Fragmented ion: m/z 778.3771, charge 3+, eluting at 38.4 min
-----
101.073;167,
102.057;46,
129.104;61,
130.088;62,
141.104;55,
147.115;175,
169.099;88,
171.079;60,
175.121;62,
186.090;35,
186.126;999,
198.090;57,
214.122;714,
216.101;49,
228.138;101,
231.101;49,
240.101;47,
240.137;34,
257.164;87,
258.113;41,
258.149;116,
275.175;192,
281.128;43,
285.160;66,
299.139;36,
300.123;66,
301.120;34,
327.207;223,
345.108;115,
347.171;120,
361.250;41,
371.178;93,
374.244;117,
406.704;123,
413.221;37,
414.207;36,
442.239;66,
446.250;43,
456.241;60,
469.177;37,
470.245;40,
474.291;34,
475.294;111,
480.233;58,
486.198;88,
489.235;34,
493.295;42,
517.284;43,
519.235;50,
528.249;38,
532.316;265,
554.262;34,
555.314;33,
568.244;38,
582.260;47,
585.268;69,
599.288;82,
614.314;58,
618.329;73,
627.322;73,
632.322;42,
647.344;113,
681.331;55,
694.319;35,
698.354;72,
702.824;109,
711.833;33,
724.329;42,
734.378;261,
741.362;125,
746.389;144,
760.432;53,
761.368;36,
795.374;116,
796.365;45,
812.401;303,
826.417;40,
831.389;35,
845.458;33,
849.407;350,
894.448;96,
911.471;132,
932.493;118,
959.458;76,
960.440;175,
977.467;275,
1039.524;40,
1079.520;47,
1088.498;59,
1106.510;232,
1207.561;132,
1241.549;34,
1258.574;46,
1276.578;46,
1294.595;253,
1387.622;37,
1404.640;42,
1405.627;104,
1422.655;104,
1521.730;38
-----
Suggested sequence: NVLDGQNAVQSTEQDSN[+0.9840]GTVQK
Assignment confidence: 99%
Monoisotopic mass: 2332.0779 Da; Precursor error: +13.5 ppm; Explained intensity: 74%; Backbone bonds with an ion: 19 of 21; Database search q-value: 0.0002; Precursor neutral mass: 2332.109 Da; Residues whose order the peaks leave open: N1-V2, G5-Q6
Peak labels:
147.115: y1 +K
275.175: y2 +Q
374.244: y3 +V
475.294: y4 +T
532.316: y5 +G
647.344: y6 +N[+0.9840]
734.378: y7 +S
849.407: y8 +D
977.467: y9 +Q
489.235: y9(2+)
1106.510: y10 +E
1207.561: y11 +T
1294.595: y12 +S
1422.655: y13 +Q
711.833: y13(2+)
1521.730: y14 +V
761.368: y14(2+)
214.122: b2 +NV
327.207: b3 +L
442.239: b4 +D
627.322: b6 +GQ
741.362: b7 +N
812.401: b8 +A
911.471: b9 +V
1039.524: b10 +Q
129.104: y1-H2O
130.088: y1-NH3
257.164: y2-H2O
258.149: y2-NH3
831.389: y8-H2O
959.458: y9-H2O
960.440: y9-NH3
480.233: y9-H2O(2+)
1088.498: y10-H2O
1276.578: y12-H2O
1404.640: y13-H2O
1405.627: y13-NH3
702.824: y13-H2O(2+)
724.329: b7-NH3
795.374: b8-NH3
894.448: b9-NH3
186.126: a2
186.090: internal GQ
198.090: internal QS-H2O
216.101: internal QS
228.138: internal VQ
231.101: internal TE
240.101: internal EQ-H2O
258.113: internal EQ
285.160: internal NAV
301.120: internal DGQ
413.221: internal QNAV
414.207: internal LDGQ
101.073: imm Q
102.057: imm E

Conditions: Recorded for this sample: material: bacterial cells; medium: meat simulation medium; time: exponential growth phase. The peptides come from proteins digested with trypsin. Tandem mass spectra were obtained on Q Exactive HF-X by means of HCD fragmentation.